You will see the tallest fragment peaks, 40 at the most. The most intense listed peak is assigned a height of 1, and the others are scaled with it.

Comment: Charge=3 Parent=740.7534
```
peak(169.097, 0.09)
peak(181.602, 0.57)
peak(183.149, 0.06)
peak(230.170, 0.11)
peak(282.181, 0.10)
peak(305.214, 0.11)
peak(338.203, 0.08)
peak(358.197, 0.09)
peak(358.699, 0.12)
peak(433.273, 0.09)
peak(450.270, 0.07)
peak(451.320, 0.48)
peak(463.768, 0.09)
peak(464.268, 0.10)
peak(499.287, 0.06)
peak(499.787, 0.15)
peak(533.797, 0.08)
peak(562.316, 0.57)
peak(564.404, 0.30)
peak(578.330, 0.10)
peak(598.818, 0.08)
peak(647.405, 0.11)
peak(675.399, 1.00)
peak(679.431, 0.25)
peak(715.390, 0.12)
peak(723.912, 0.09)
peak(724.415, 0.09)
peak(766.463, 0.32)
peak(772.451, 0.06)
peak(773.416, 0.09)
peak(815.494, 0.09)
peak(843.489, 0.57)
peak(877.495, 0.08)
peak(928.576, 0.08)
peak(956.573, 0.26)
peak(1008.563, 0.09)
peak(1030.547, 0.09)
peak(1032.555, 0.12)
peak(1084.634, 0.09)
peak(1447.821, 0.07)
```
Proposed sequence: [+304.2071]-QELPALQQNQSDLK[+304.2071] (99%)
PTMs: a TMTpro tag on the N-terminus and a TMTpro tag on K14; Theoretical neutral mass: 2219.2407 Da; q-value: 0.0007; Organism: Mus musculus
Identified fragments:
```
peak(169.097, 0.09) [PA internal]
peak(181.602, 0.57) [unassigned]
peak(183.149, 0.06) [unassigned]
peak(230.170, 0.11) [unassigned]
peak(282.181, 0.10) [LPA internal]
peak(305.214, 0.11) [tag ion]
peak(338.203, 0.08) [unassigned]
peak(358.197, 0.09) [unassigned]
peak(358.699, 0.12) [unassigned]
peak(433.273, 0.09) [b1]
peak(450.270, 0.07) [unassigned]
peak(451.320, 0.48) [y1]
peak(463.768, 0.09) [unassigned]
peak(464.268, 0.10) [unassigned]
peak(499.287, 0.06) [unassigned]
peak(499.787, 0.15) [unassigned]
peak(533.797, 0.08) [unassigned]
peak(562.316, 0.57) [b2]
peak(564.404, 0.30) [y2]
peak(578.330, 0.10) [unassigned]
peak(598.818, 0.08) [unassigned]
peak(647.405, 0.11) [a3]
peak(675.399, 1.00) [b3]
peak(679.431, 0.25) [y3]
peak(715.390, 0.12) [unassigned]
peak(723.912, 0.09) [unassigned]
peak(724.415, 0.09) [unassigned]
peak(766.463, 0.32) [y4]
peak(772.451, 0.06) [b4]
peak(773.416, 0.09) [unassigned]
peak(815.494, 0.09) [a5]
peak(843.489, 0.57) [b5]
peak(877.495, 0.08) [y5-NH3]
peak(928.576, 0.08) [a6]
peak(956.573, 0.26) [b6]
peak(1008.563, 0.09) [y6]
peak(1030.547, 0.09) [unassigned]
peak(1032.555, 0.12) [unassigned]
peak(1084.634, 0.09) [b7]
peak(1447.821, 0.07) [unassigned]
```

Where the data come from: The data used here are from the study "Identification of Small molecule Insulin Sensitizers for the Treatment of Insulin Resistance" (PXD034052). Sample origin: Mus musculus. Sample conditions: multiplex: pooled TMTpro-16plex channels of mixed experimental conditions. The peptides come from proteins digested with trypsin. Which instrument and fragmentation? Orbitrap Eclipse and HCD.